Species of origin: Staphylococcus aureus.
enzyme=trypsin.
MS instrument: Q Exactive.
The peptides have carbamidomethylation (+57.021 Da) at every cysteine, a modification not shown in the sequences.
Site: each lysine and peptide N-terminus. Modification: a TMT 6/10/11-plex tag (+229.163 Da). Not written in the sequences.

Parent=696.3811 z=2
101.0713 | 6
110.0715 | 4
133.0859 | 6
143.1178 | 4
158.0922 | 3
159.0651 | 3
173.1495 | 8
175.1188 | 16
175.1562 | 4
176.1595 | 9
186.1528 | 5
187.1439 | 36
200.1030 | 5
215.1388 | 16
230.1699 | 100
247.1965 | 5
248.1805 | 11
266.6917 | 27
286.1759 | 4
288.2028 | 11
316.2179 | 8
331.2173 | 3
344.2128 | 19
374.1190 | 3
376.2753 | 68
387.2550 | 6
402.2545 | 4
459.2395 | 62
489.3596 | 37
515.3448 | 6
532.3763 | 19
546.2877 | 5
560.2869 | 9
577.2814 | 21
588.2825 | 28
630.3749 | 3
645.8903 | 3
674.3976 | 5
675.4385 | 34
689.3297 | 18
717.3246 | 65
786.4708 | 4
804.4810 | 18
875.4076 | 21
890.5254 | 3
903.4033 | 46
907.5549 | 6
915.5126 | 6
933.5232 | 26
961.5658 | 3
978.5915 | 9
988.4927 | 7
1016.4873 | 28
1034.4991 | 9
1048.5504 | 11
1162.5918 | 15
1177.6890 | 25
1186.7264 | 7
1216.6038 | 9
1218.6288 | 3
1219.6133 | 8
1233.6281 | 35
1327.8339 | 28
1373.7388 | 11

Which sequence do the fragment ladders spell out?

The precursor sits at m/z 696.3811 with charge 2+, so the neutral mass is 1390.748 Da.

We read the y series from the C-terminus, starting from water plus a proton (19.018):
y1 376.2753: +357.2575 = K(+229.16)
y2 489.3596: +113.0843 = L/I
y3 675.4385: +186.0789 = W
y4 804.4810: +129.0425 = E
y5 933.5232: +129.0422 = E
y6 1048.5504: +115.0272 = D
The gap from the last y ion to the whole peptide (MH+) is 343.20, which corresponds to N with the terminal +229.16

b ladder from the N-terminus, baseline proton = 1.007:
b1 344.2128: +343.2055 = N with the terminal +229.16
b2 459.2395: +115.0267 = D
b3 588.2825: +129.0430 = E
b4 717.3246: +129.0421 = E
b5 903.4033: +186.0787 = W
b6 1016.4873: +113.0840 = L/I
What remains between the final b ion and the whole peptide (MH+, less water)? 357.26 = K(+229.16)

The peptide matched here is NDEEWLK; its mass is calculated as 1390.750 Da. Note that the steps do not separate L from I.

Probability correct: 99%
Ions assigned: 376.28 y1, 489.36 y2, 675.44 y3, 804.48 y4, 933.52 y5, 1048.55 y6, 344.21 b1, 459.24 b2, 588.28 b3, 717.32 b4, 903.40 b5, 1016.49 b6, 786.47 y4-H2O, 915.51 y5-H2O, 316.22 a1, 560.29 a3, 689.33 a4, 875.41 a5, 988.49 a6, 374.12 internal DEE, 230.17 whole tag